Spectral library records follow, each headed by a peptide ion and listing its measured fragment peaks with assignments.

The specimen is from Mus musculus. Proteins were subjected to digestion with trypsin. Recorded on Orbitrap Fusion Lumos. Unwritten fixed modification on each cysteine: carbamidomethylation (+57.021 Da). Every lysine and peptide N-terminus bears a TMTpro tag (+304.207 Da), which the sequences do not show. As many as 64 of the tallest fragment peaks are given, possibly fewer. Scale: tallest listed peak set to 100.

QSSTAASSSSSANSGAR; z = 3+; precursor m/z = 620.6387
122.071 8
150.066 2
153.065 3
157.060 3
175.118 10 y1
217.139 2
221.139 12
230.169 3
249.134 14
260.655 2
262.150 9
305.214 3 cleaved tag
362.218 5
390.210 4 y4
433.272 10 b1
447.230 9
451.319 3
504.251 6 y5
520.304 10 b2
546.392 2
566.260 3
571.315 4
575.288 8 y6
580.361 2
589.325 10 b3-18
602.716 2
607.336 7 b3
611.801 3
611.842 3
654.351 3
662.320 14 y7
664.359 4
672.362 19
675.436 2
690.373 35 b4-18
708.383 17 b4
715.404 4
749.352 22 y8
751.425 3 a5
761.409 20 b5-18
777.347 6
778.350 7
779.420 16 b5
836.384 20 y9
850.457 7 b6
878.394 7
879.397 13
887.393 3
905.406 2 y10-18
923.416 15 y10
974.428 5
979.543 4
991.478 6
992.481 23
1010.447 18 y11
1010.521 4
1068.545 12
1081.484 6 y12
1083.562 17
1086.568 76
1090.546 6
1114.564 5
1146.555 10
1240.687 100
Estimated confidence: 99%

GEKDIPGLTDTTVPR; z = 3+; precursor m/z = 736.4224
110.071 7
155.081 7 internal PG
158.092 5 y1-17
175.118 13 y1
181.587 6
230.169 21
232.176 10
255.144 30 y2-17
268.165 5 internal IPG
272.171 27 y2
305.214 12 cleaved tag
354.213 5 y3-17
362.235 5 b1
371.239 7 y3
388.287 6
392.245 5
404.281 5
451.319 14
472.286 6 y4
484.239 7 internal PGLTD
491.277 5 b2
529.308 10
562.351 5 internal EK
564.401 6
573.334 92 y5
576.348 18 b5(2+)
653.386 10 b7(2+)
668.324 7
688.362 5 y6
709.929 5 b8(2+)
767.393 6
789.409 8 y7
878.471 33
881.481 39
902.492 6 y8
907.473 5
959.514 16 y9
963.559 8
966.570 5
989.545 4
991.556 6
994.568 7
997.569 4
1012.540 9
1038.605 98 b4
1056.566 100 y10
1125.624 6
1151.635 4 y11-18
1170.654 10
1284.679 5 y12
1634.920 11 b10
1815.950 5
1869.957 6
1874.981 6
1878.987 7
1886.981 25
1888.972 6
1892.994 14
1895.005 11
1897.009 13
1899.002 7
2047.115 33
2050.123 54
2206.250 25
Estimated confidence: 99%

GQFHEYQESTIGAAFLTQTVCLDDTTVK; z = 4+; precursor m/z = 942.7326
110.071 22 imm. H
120.080 32 imm. F
136.075 27 imm. Y
175.118 15
181.579 7
212.103 7
217.081 10 internal ES
227.102 7
230.170 34
232.176 7
235.118 8
244.092 10
246.127 9
274.103 19
305.214 40 cleaved tag
313.150 10
323.224 21
345.140 10 internal QES
387.713 12 b4(2+)
388.287 26
413.203 8
418.297 10
440.214 10
441.196 8
451.319 100 y1
452.282 12
458.224 11
490.293 8 b2
533.766 13 b6(2+)
542.281 11
550.387 40 y2
590.346 13
606.340 12
637.362 20 b3
651.434 10 y3
695.388 13
703.430 14
725.342 7
742.358 8
752.481 7 y4
757.418 7
774.422 10 b4
881.466 10
903.462 43 b5
975.052 9
981.567 15
982.534 10 y6
1066.528 12 b6
1079.573 7
1115.576 26
1122.659 16
1194.584 24 b7
1323.625 38 b8
1392.650 21 b9-18
1410.656 18 b9
1475.683 60
1493.695 59 b10-18
1511.706 20 b10
1606.779 27 b11-18
1681.810 58 b12
1729.916 7
1752.849 39 b13
1823.885 34 b14
1949.106 17
Estimated confidence: 99%

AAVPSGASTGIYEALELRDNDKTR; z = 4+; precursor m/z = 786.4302
110.071 6
120.080 4
136.075 8 imm. Y
148.845 4
148.856 6
148.875 11
148.885 6
148.895 4
157.097 4 internal PS-28
167.081 4 internal PS-18
175.118 9 y1
185.091 6 internal PS
224.102 14 internal PSG-18
228.097 4
230.169 13
232.176 4
242.113 8 internal PSG
285.155 5
305.214 15 cleaved tag
313.150 5 internal PSGA
323.224 5
348.256 6 a1
354.737 4 y3(2+)
376.251 19 b1
385.229 4
388.287 6
405.277 7
418.294 8
429.753 4
447.288 70 b2
451.319 25
469.273 4 y5(2+)
513.228 5
518.361 9 a3
522.356 5
544.345 6
546.356 100 b3
661.377 7 y8(2+)
708.467 21 y3
709.353 5
732.494 6
777.424 4
837.478 4
858.501 8 b7
873.968 4 y12-17(2+)
927.516 5 b8-18
937.537 11 y5
1052.567 4 y6
1634.913 14 y11
1660.814 4
1763.954 8 y12
1927.017 31 y13
2040.097 7 y14
2080.105 7 y15-17
2097.123 34 y15
2198.171 18 y16
2285.200 20 y17
2356.229 5 y18
2413.259 12 y19
2482.271 10 y20-18
2500.294 26 y20
2579.326 10 y21-18
2597.345 53 y21
2986.582 5
Estimated confidence: 99%